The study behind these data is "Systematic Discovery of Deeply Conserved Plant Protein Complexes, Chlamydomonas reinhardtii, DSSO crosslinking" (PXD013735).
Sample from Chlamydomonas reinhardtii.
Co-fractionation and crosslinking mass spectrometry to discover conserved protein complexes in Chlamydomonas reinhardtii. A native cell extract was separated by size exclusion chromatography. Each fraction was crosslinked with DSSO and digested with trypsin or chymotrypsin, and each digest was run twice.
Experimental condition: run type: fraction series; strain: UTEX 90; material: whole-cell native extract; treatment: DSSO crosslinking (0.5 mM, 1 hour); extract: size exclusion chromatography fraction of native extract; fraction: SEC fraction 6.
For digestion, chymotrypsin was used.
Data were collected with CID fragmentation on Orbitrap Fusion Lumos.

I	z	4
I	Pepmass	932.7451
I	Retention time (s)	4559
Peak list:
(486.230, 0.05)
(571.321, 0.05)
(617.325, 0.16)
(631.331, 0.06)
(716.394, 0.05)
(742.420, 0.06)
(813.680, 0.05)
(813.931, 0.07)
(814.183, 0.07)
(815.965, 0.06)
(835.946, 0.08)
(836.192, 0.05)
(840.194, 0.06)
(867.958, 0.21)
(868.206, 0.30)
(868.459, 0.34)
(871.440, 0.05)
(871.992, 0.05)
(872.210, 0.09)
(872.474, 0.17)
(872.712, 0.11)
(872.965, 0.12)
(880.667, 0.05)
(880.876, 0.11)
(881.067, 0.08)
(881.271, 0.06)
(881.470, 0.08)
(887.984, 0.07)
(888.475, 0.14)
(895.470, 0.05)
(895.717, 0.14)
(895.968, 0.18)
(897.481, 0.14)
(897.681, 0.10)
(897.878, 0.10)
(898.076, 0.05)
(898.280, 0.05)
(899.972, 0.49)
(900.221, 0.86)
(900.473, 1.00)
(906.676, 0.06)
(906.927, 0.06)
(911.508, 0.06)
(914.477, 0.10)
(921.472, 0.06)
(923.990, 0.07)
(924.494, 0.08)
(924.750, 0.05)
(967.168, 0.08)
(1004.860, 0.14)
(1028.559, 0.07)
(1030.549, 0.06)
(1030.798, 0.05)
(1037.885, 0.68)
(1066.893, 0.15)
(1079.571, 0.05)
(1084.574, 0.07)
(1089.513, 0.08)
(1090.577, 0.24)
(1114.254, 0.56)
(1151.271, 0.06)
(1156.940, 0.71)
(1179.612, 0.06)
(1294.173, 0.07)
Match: SARLSQVSAQLTQAEEAAKAAKTERDSALVSAAQQL
Conf.: 90%
Modified residues: none | Explained intensity: 34% | Bond coverage: 13 of 35 | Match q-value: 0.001 | Neutral mass: 3726.951 Da | Residues the ladder does not order: S1-V7, S8-L11, T12-Q13, A14-E15, E16-A18, K19-D26, S27-A28, Q35-L36
Identified fragments:
| m/z | ion |
|---|---|
| 571.321 | b11++ |
| 617.325 | y6+ |
| 716.394 | y7+ |
| 742.420 | b7+ |
| 835.946 | y16-NH3++ |
| 914.477 | b26+++ |
| 921.472 | b18++ |
| 967.168 | b28+++ |
| 1004.860 | b29+++ |
| 1037.885 | b30+++ |
| 1066.893 | b31+++ |
| 1079.571 | y21++ |
| 1090.577 | b32+++ |
| 1114.254 | b33+++ |
| 1156.940 | b34+++ |
| 1179.612 | y23++ |
| 1294.173 | y25++ |